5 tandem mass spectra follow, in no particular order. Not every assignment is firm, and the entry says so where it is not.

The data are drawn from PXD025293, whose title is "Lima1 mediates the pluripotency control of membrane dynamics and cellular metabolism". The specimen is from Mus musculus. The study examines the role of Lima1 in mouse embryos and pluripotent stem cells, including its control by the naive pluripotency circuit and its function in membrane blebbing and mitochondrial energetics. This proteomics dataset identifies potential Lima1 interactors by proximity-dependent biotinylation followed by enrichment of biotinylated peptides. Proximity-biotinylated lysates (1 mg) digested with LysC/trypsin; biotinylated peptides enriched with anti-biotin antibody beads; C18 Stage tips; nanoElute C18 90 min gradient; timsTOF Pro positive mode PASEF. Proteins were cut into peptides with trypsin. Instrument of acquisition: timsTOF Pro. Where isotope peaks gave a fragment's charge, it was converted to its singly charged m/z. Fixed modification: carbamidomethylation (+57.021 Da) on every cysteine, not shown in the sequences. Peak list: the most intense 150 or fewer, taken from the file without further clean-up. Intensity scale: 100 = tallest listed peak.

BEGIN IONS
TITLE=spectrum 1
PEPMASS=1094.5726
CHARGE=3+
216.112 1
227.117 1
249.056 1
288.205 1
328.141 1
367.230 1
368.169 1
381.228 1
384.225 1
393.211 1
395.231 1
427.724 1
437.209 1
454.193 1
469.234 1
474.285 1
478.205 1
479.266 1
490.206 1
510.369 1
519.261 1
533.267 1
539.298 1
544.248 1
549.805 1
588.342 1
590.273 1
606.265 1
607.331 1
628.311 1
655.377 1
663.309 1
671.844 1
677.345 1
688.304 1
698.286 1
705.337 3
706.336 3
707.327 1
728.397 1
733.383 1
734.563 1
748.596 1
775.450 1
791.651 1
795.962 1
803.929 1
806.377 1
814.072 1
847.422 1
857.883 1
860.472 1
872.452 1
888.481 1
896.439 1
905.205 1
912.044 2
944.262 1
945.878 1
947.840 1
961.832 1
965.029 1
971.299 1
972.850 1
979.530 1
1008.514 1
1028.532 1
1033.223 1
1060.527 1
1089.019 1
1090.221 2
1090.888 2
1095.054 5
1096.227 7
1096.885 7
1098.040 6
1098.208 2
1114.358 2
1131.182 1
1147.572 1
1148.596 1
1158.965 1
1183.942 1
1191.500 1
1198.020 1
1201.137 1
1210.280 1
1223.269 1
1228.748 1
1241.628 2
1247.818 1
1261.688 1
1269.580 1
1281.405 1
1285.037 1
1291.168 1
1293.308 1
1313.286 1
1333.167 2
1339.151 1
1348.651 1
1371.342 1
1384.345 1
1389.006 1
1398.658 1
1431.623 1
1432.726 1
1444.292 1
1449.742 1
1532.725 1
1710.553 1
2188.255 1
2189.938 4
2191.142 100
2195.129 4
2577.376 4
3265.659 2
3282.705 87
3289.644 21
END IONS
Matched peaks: nothing assigned
Candidates, best first: not identified

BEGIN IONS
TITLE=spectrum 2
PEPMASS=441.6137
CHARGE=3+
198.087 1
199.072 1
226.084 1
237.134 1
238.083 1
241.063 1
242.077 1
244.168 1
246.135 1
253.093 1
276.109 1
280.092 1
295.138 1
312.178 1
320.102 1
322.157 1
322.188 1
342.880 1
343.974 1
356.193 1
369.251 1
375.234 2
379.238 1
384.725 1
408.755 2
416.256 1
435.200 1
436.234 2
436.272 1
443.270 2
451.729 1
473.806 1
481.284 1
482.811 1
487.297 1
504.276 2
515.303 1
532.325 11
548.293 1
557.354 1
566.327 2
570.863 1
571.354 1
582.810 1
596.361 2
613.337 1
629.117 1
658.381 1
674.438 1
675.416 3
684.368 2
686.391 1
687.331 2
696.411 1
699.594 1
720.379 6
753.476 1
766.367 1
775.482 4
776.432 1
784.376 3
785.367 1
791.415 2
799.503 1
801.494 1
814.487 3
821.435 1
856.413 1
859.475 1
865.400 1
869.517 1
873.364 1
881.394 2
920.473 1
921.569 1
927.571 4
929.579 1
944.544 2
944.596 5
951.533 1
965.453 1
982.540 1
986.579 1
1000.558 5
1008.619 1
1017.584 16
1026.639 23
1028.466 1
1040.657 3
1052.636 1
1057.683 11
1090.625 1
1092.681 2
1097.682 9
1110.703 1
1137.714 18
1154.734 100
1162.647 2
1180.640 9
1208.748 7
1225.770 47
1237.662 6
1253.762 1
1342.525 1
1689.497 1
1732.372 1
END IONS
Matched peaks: nothing assigned
Candidates, best first: no peptide assigned

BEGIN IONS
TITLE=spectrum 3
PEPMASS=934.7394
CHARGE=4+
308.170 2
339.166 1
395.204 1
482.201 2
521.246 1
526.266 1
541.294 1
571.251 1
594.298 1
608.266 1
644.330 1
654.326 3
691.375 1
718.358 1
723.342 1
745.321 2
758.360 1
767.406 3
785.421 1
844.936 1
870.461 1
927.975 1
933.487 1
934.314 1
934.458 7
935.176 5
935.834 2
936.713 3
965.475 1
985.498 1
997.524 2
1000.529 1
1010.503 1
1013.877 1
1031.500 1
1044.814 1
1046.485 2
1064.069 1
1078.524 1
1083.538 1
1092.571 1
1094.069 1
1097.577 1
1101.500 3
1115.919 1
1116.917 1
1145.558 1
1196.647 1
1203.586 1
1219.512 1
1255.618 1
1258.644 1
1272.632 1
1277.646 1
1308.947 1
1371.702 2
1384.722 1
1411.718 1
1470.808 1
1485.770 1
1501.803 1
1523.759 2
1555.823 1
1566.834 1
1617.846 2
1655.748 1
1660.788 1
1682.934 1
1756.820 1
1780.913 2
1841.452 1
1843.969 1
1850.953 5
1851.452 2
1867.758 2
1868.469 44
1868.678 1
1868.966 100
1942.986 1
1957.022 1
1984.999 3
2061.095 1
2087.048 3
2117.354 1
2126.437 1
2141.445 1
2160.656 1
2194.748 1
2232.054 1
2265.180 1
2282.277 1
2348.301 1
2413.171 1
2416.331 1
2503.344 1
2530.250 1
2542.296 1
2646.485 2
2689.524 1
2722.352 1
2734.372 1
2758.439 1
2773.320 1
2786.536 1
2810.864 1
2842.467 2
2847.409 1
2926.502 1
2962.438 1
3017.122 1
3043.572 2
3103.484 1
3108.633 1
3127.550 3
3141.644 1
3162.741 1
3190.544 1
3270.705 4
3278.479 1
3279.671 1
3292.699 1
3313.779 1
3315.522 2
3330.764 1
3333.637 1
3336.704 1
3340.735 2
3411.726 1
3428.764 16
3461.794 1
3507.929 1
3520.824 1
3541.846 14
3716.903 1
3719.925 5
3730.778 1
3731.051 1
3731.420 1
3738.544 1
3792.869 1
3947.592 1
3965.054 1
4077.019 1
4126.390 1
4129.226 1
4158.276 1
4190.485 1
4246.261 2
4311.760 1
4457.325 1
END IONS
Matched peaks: 608.266: y4, 745.321: y5 +H, 1046.485: y8 +STL, 1655.748: y13, 3043.572: y25, 3270.705: y27 +QV, 3428.764: y29 +SA, 3541.846: y30 +I, 308.170: b3 +GHI, 395.204: b4 +S, 594.298: b6 +AQ, 1196.647: b11, 1682.934: b15, 3411.726: y29-NH3, 1555.823: b28-H2O 2+, 1868.469: p 2+, 1868.966: p 2+ M+1
Candidates, best first:
1) GHISAQVLSFRPYLLALLTHQASWSTLHCCIR, 90%
Mods: only the fixed ones
Matched intensity: 55%

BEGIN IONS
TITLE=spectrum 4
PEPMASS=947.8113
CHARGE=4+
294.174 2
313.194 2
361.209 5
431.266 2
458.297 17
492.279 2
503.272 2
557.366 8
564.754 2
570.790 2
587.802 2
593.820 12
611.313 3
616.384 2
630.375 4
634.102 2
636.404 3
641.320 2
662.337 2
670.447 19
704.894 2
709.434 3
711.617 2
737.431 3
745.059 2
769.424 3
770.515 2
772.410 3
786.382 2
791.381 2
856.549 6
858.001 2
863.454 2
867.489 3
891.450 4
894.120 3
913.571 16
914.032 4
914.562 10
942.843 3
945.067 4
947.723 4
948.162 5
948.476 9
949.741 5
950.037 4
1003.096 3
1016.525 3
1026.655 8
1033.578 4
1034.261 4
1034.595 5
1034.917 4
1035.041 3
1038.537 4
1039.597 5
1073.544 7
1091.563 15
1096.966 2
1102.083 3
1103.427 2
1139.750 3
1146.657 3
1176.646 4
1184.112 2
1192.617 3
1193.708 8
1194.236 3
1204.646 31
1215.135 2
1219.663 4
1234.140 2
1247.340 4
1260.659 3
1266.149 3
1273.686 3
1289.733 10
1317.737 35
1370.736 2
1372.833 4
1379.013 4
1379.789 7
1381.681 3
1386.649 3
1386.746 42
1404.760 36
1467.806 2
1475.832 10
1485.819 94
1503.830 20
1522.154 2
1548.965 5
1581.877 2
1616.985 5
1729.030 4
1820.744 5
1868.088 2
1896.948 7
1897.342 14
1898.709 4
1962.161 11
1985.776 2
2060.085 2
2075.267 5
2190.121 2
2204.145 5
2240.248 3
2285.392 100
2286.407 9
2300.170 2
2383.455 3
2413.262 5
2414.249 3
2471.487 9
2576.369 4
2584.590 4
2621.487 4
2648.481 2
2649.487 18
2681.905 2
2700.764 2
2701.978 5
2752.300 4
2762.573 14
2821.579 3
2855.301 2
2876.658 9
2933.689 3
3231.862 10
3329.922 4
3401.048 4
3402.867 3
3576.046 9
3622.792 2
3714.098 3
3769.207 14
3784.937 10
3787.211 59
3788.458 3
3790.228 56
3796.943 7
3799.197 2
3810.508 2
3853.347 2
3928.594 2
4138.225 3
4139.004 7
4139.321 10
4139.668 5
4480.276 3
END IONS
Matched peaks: 458.297: y4, 557.366: y5 +V, 670.447: y6 +L, 856.549: y8 +SV, 913.571: y9 +G, 1026.655: y10 +L, 1139.750: y11 +L, 1548.965: y15, 1962.161: y18 +IYH, 2075.267: y19 +L, 2285.392: y21 +PL, 2471.487: y23 +SV, 2584.590: y24 +I, 858.001: y32 4+, 3576.046: y33 +F, 431.266: b4, 891.450: b8, 1091.563: b10 +LS, 1204.646: b11 +L, 1317.737: b12 +I, 1404.760: b13 +S, 1503.830: b14 +V, 914.032: b17 2+ +PLL, 2240.248: b20 +IYH, 2649.487: b24, 2762.573: b25 +L, 3231.862: b30, 1073.544: b10-H2O, 593.820: b11-H2O 2+, 1386.746: b13-H2O, 1485.819: b14-H2O, 863.454: a8, 1176.646: a11, 1289.733: a12, 1475.832: a14, 2621.487: a24, 636.404: int PAQILL, 737.431: int PLLIYH, 2286.407: y21 M+1
Candidates, best first:
1) IVFAGHEHLSLISVPLLIYHPAQILLGSVLVPTIK, 99%
Mods: none
Matched intensity: 54%

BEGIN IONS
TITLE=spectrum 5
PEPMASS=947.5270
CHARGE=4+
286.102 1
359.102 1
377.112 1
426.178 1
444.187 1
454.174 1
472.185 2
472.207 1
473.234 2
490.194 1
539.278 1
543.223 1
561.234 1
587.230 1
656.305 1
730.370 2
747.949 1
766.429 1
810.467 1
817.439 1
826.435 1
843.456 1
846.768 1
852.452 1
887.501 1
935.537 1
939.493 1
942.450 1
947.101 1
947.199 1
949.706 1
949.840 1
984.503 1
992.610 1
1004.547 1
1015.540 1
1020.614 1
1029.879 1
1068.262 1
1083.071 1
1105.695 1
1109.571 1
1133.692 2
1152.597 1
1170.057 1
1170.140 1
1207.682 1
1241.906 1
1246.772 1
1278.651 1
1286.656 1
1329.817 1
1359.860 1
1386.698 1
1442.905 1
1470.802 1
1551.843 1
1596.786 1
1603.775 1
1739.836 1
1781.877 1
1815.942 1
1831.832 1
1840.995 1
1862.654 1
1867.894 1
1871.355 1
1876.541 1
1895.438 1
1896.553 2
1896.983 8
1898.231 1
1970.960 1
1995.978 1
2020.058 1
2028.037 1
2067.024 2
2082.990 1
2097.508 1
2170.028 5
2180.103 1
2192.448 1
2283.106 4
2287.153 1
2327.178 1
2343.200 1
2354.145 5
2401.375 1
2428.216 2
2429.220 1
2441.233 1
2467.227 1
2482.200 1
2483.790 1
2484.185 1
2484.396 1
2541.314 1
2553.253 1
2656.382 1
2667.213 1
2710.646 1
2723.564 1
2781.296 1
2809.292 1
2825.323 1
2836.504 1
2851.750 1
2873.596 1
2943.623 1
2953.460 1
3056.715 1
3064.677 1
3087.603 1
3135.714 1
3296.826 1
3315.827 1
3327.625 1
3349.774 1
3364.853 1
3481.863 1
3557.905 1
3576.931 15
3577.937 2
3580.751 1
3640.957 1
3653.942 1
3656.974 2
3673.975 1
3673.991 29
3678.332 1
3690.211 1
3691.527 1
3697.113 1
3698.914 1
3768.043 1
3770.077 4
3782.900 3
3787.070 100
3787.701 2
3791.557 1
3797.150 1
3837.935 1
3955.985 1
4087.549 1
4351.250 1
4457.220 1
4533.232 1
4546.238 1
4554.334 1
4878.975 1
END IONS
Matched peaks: 473.234: y4, 730.370: y7 +GSL, 843.456: y8 +L, 1015.540: y10 +TA, 1152.597: y11 +H, 1386.698: y13 +SF, 1739.836: y16 +HTD, 1867.894: y17 +Q, 1995.978: y18 +K, 2067.024: y19 +A, 2180.103: y20 +L, 2327.178: y21 +F, 2428.216: y22 +T, 2541.314: y23 +L, 3064.677: y28, 3135.714: y29 +A, 3364.853: y31 +TK, 3576.931: y33 +PD, 3673.991: y34 +P, 1020.614: b10, 1133.692: b11 +L, 1246.772: b12 +L, 1359.860: b13 +L, 2401.375: b22, 2873.596: b26, 3640.957: b34, 826.435: y8-NH3, 3656.974: y34-NH3, 1442.905: b14-H2O, 3296.826: b31-H2O, 992.610: a10, 1105.695: a11, 3787.070: p, 539.278: int PPDTK, 2429.220: y22 M+1, 3577.937: y33 M+1
Candidates, best first:
1) IPPDTKAALLLLLTFLAKQHTDSFHTALGSLPNDK, 90%
Mods: none
Matched intensity: 65%